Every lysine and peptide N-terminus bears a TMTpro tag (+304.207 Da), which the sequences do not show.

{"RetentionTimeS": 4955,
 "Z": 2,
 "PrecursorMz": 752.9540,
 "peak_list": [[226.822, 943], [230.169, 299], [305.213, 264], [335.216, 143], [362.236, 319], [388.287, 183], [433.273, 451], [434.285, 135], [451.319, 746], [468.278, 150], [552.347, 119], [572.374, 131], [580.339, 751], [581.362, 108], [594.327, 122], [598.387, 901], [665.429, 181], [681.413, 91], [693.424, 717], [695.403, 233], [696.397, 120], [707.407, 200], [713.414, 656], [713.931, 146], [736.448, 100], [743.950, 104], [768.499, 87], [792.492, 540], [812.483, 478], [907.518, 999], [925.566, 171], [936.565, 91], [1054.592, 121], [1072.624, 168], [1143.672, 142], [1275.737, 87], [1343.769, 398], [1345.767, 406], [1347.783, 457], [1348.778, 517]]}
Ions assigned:
intact tag 305.213
b1 362.236
b2 433.273
y1 451.319
a3 552.347
b3 580.339
y2-17 581.362
y2 598.387
a4 665.429
b4 693.424
y3-18 695.403
y3 713.414
precursor-18^2 743.950
b5 792.492
y4 812.483
b6 907.518
y5 925.566
b7 1054.592
y7 1143.672
Rank 1: GAFIVDFK [99%]
Molecular formula: C60[13C]14H115N11[15N]4O17; Calculated monoisotopic mass: 1503.8946 Da; Bonds covered: 7 of 7; From protein: Large ribosomal subunit protein uL10 (rplJ, Q6MJ05); Location: 29-36

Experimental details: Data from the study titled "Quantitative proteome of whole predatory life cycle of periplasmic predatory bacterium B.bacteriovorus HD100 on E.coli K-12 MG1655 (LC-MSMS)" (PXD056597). Taxon: Bdellovibrio bacteriovorus HD100. Conditions of this sample: strain: HD100 and K-12 MG1655; material: cell pellet; genotype: wild type; medium: Ca/HEPES buffer. Proteins were subjected to digestion with trypsin. MS instrument: Orbitrap Fusion Lumos.